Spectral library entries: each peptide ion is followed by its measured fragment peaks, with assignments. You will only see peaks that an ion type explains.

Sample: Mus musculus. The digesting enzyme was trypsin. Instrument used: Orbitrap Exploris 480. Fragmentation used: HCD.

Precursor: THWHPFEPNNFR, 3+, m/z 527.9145
```
110.071   15 imm(H)
120.081   23 imm(F)
175.119   15 y1
239.114   35 b2
374.172   15 PFE internal
425.192   26 b3
510.750   20 y8(2+)
511.255   20 y8(2+)+i
550.277   15 y4
562.253   30 b4
647.327   100 y5
776.368   33 y6
923.438   22 y7
1020.493   42 y8
```
Estimated probability: 90%